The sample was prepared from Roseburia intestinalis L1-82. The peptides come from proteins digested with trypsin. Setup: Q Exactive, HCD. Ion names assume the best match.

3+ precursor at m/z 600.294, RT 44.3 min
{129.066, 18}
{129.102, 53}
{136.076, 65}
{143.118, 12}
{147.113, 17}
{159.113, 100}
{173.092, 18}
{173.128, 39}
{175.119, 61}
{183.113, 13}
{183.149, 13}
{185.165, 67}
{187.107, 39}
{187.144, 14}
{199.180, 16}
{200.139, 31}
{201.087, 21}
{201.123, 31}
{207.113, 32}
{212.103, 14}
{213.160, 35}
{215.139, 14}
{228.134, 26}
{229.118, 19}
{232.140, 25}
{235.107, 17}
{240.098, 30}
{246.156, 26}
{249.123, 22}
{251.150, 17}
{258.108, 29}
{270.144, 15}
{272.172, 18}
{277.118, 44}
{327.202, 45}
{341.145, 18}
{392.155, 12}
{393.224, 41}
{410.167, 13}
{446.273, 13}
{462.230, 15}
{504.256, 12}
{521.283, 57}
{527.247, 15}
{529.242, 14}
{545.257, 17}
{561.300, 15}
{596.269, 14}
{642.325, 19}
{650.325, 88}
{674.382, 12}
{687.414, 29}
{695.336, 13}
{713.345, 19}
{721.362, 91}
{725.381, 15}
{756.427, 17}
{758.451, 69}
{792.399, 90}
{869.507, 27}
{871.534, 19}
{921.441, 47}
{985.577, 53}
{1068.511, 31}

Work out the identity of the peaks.
159.11 = a2, 175.12 = y1, 187.11 = b2, 246.16 = y2, 393.22 = y3, 504.26 = y4-NH3, 521.28 = y4, 527.25 = b5-H2O, 545.26 = b5, 650.33 = y5, 713.35 = b7-H2O, 721.36 = y6, 792.40 = y7, 921.44 = y8, 1068.51 = y9

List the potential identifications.
SVEQTSVFEAAEQFAR (confident)
Probably mixed in: VINIAQIITRG, 2+, precursor 599.37. Ions: 213.16 = b2, 232.14 = y2, 327.20 = b3, 446.27 = y4, 687.41 = y6, 758.45 = y7, 871.53 = y8, 985.58 = y9